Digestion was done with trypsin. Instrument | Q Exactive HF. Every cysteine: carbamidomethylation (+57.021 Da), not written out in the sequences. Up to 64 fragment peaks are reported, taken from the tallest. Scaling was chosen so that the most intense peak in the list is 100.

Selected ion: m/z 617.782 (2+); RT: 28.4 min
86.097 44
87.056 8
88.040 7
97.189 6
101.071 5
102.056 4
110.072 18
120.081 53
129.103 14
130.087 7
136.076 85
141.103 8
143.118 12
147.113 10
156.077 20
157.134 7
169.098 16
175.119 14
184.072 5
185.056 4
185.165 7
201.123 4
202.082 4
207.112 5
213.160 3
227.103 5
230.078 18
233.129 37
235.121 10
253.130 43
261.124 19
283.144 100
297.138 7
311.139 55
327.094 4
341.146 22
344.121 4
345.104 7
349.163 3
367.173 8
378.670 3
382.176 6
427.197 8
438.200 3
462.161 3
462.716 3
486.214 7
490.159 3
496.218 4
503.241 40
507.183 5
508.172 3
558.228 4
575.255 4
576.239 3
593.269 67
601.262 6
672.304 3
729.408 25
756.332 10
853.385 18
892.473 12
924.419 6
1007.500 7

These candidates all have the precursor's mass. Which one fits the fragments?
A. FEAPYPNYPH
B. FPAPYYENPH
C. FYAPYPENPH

Option C.

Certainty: confident
Annotated peaks:
- y1, 156.077
- y2, 253.130
- y3, 367.173
- y4, 496.218
- y5, 593.269
- y5^2, 297.138
- y6, 756.332
- y6^2, 378.670
- y7, 853.385
- y7^2, 427.197
- y8, 924.419
- y8^2, 462.716
- b2, 311.139
- b3, 382.176
- y2-H2O, 235.121
- y3-H2O, 349.163
- y5-H2O, 575.255
- y5-NH3, 576.239
- a2, 283.144
- int. AP-CO, 141.103
- int. AP, 169.098
- int. PE, 227.103
- int. PY-CO, 233.129
- int. PY, 261.124
- int. PEN, 341.146
- int. PENP, 438.200
- int. PYPEN, 601.262
- imm. N, 87.056
- imm. E, 102.056
- imm. H, 110.072
- imm. F, 120.081
- imm. Y, 136.076